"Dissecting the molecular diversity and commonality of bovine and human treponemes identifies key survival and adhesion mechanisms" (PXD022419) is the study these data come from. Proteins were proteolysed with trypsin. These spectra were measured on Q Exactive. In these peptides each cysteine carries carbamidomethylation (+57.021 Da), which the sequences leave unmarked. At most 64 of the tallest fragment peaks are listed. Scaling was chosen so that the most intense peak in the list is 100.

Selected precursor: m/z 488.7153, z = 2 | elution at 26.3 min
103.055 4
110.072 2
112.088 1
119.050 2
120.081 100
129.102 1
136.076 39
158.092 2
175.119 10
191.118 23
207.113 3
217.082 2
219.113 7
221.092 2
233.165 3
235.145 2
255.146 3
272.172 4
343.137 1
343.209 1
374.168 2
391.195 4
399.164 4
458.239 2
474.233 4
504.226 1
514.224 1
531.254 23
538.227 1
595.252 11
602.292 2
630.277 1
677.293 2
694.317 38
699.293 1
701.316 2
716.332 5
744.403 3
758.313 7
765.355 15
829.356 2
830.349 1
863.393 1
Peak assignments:
ion	m/z
imm. R-NH3	112.09
imm. F	120.08
imm. Y	136.08
y1-NH3	158.09
y1	175.12
a2	191.12
internal SE	217.08
b2	219.11
internal YG	221.09
y3-NH3	374.17
y3	391.20
y4-CH4SO	474.23
y5-CH4SO	531.25
y4	538.23
y5	595.25
y6-CH4SO	694.32
y6	758.31
y7-CH4SO	765.36
y7	829.36
Match: FAYGM[Oxidation]SER (confidence 0.99)
Chemical formula: C42H61N11O14S | Explained intensity: 85% | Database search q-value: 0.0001 | Stretches of unproven order: S6-E7